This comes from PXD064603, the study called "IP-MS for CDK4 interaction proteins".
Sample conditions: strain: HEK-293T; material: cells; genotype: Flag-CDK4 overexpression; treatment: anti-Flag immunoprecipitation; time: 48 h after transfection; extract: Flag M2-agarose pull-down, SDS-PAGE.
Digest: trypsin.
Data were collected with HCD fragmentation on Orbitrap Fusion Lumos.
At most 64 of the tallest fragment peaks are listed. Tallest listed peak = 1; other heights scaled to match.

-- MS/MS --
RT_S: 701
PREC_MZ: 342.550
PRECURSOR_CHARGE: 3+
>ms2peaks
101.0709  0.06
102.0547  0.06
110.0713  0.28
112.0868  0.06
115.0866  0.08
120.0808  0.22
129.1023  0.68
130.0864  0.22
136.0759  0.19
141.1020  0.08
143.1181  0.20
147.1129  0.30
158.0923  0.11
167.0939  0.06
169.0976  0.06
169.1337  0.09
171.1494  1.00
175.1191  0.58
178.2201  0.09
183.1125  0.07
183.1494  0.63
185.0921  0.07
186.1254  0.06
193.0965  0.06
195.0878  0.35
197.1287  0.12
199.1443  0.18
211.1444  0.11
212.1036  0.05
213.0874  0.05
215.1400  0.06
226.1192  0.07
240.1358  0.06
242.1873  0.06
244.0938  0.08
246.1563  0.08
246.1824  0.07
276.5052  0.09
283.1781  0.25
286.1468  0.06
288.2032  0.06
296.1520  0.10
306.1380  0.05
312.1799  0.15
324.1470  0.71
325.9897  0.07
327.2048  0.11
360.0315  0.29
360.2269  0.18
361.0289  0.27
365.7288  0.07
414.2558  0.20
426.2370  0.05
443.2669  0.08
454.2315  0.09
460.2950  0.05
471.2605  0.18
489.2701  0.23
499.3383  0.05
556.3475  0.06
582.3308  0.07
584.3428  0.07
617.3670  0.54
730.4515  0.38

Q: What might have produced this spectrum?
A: VVPLKENVK
ID confidence: 99%
Next best: nothing close

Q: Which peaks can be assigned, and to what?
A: imm E (102.0547); y(1)-18 (129.1023); y(1)-17 (130.0864); y(1) (147.1129); a(2) (171.1494); b(2) (199.1443); y(2) (246.1824); y(7)^3 (276.5052); y(3) (360.2269); y(6)^2 (365.7288); y(7)^2 (414.2558); y(4)-18 (471.2605); y(4) (489.2701); int. PLKEN (582.3308); y(5) (617.3670); y(6) (730.4515)